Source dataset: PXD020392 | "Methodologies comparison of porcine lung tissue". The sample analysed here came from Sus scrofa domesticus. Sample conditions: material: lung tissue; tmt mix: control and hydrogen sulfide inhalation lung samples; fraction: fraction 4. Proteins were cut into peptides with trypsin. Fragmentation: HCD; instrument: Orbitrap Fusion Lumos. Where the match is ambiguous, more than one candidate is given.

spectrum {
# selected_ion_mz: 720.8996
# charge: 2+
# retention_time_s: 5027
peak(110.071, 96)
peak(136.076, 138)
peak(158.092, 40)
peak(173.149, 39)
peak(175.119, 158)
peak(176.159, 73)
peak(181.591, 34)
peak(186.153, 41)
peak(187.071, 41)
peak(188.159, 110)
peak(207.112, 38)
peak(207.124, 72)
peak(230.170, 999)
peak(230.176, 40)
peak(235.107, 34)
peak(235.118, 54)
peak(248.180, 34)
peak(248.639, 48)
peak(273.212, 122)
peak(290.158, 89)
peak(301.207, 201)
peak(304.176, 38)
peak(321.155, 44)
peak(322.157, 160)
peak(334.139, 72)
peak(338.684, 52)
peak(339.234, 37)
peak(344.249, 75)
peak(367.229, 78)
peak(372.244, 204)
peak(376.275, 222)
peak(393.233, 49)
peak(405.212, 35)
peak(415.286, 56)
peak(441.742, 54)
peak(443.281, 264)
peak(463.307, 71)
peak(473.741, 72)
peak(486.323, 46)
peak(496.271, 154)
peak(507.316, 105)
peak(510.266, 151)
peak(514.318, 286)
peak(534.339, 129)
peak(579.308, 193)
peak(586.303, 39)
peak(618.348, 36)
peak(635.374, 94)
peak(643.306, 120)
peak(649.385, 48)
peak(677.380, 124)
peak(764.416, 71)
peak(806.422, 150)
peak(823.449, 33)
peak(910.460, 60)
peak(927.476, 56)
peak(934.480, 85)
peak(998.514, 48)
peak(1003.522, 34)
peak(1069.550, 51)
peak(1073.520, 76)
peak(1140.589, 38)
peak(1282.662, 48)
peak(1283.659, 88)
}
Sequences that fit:
  (tmt)-AAAAYEQMK(tmt): 0.99
Mods: a TMT 6/10/11-plex tag on the N-terminus and a TMT 6/10/11-plex tag on K9
Chemical formula: C58[13C]8H107N13[15N]2O18S
Theoretical neutral mass: 1439.7848 Da
Bonds covered: 8 of 8
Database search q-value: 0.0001
Measured neutral mass: 1439.785 Da
Fragment annotation: Y immonium = 136.076, tag ion = 230.170, a1 = 273.212, b1 = 301.207, a2 = 344.249, b2 = 372.244, y1 = 376.275, a3 = 415.286, b3 = 443.281, a4 = 486.323, y2 = 507.316, b4 = 514.318, y3-NH3 = 618.348, y3 = 635.374, a5 = 649.385, b5 = 677.380, y4 = 764.416, b6 = 806.422, y5-NH3 = 910.460, y5 = 927.476, b7 = 934.480, y6 = 998.514, y7 = 1069.550, y8 = 1140.589